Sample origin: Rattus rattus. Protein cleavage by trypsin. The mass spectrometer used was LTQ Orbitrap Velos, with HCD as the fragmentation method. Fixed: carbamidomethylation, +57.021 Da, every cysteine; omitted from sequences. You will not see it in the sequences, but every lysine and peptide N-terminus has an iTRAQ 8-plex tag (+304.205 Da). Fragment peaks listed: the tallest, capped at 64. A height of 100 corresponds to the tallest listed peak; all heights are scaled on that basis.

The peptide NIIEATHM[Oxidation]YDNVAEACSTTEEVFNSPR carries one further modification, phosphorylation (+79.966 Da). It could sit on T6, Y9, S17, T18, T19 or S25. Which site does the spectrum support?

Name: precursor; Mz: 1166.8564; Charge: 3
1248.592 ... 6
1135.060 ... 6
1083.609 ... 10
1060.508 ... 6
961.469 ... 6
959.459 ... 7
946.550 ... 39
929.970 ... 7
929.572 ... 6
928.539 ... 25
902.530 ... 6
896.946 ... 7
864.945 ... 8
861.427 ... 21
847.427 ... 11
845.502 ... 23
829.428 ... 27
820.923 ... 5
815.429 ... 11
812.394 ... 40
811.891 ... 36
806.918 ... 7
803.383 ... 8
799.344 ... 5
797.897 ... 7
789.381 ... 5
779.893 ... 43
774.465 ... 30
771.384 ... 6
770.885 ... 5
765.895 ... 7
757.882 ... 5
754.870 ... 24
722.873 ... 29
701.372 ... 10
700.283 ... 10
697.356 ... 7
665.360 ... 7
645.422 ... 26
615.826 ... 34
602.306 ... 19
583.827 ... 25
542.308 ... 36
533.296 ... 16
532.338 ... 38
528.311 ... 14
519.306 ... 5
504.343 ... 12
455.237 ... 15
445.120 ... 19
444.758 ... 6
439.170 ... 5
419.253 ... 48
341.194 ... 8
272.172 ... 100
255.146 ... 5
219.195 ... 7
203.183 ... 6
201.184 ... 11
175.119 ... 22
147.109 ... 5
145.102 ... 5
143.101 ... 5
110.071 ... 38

The observation of y3 at 439.170, y5 at 700.283 and y6 at 799.344 is consistent with S25 and inconsistent with T19. Ion evidence (y3 at 439.170, y5 at 700.283 and y6 at 799.344) fits S25, not T18. When tested against y3 at 439.170, y5 at 700.283 and y6 at 799.344, the placement at S25 holds and the placement at S17 does not. S25 carries the modification: NIIEATHM[Oxidation]YDNVAEACSTTEEVFNS[Phospho]PR.

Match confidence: 99%
Annotation:
110.071,imm(H)
175.119,y1
255.146,y2-NH3
272.172,y2
341.194,y3-H3PO4
419.253,b1
439.170,y3
455.237,y4-H3PO4
504.343,a2
532.338,b2
542.308,b7++
602.306,y5-H3PO4
615.826,b8++
645.422,b3
697.356,b9++
700.283,y5
701.372,y6-H3PO4
754.870,b10++
774.465,b4
799.344,y6
803.383,b11-NH3++
811.891,b11++
812.394,b11++ iso1
845.502,b5
861.427,b12++
896.946,b13++
928.539,b6-H2O
946.550,b6
959.459,y8-H3PO4
961.469,b14++
1060.508,y9-H3PO4
1083.609,b7
1248.592,y11-H3PO4